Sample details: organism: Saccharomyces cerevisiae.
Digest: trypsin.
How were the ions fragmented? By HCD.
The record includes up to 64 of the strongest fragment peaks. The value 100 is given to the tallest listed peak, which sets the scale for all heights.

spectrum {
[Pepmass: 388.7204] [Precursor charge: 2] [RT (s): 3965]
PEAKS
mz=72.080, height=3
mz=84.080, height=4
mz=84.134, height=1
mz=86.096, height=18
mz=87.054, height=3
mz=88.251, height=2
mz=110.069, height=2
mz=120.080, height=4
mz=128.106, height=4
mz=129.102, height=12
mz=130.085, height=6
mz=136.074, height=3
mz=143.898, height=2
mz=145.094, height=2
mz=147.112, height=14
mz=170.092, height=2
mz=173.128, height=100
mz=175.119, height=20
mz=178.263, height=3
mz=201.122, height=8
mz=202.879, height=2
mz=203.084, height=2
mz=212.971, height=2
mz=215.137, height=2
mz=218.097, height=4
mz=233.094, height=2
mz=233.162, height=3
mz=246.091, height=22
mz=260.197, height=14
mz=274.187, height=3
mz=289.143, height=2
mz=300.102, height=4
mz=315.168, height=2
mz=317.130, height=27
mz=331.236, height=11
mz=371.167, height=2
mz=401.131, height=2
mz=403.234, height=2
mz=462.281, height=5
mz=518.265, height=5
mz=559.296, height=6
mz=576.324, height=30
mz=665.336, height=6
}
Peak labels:
84.080 immonium K-NH3
86.096 immonium L/I
87.054 immonium N
129.102 y1-H2O
130.085 y1-NH3
147.112 y1
173.128 a2
201.122 b2
203.084 internal MA
218.097 internal NM-CO
246.091 internal NM
260.197 y2
315.168 b3
317.130 internal NMA
331.236 y3
462.281 y4
559.296 y5-NH3
576.324 y5
Interpretation: SINMALK (confidence 0.98)
Modifications: none; Elemental formula: C33H61N9O10S; Calculated mass: 775.4262 Da; Precursor error: +0.0 ppm; Matched intensity: 78%; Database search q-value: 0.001; Precursor neutral mass: 775.426 Da